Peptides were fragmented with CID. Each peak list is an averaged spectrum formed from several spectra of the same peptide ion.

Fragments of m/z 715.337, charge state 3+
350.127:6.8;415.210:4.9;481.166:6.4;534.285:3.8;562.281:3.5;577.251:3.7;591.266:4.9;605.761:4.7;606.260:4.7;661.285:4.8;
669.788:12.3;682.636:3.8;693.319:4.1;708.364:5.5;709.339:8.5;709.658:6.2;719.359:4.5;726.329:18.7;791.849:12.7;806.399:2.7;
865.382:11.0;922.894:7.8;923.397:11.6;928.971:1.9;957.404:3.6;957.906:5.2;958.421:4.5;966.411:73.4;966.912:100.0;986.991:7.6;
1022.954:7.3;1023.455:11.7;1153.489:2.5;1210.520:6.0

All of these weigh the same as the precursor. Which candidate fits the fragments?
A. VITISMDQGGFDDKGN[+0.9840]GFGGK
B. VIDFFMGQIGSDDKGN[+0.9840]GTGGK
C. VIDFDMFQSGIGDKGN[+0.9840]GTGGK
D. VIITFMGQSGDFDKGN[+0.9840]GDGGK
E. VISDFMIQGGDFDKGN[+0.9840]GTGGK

E - VISDFMIQGGDFDKGN[+0.9840]GTGGK. Series b and y, matched ions: 2 for A, 4 for B, 4 for C, 2 for D and 17 for E.

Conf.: confident
Peaks accounted for:
y7	591.266
y8	719.359
y12	1153.489
y12^2	577.251
y13	1210.520
y13^2	605.761
y14^2	669.788
y15^2	726.329
y16^2	791.849
y17^2	865.382
y18^2	922.894
y19^2	966.411
y20^2	1022.954
b4	415.210
b5	562.281
b6	693.319
b7	806.399
y19-H2O^2	957.404
y19-NH3^2	957.906
a5	534.285
precursor-NH3^3	709.658
internal-SDF	350.127
internal-SDFM	481.166
y13^2 M+1	606.260
y18^2 M+1	923.397
y19-NH3^2 M+1	958.421
y19^2 M+1	966.912
y20^2 M+1	1023.455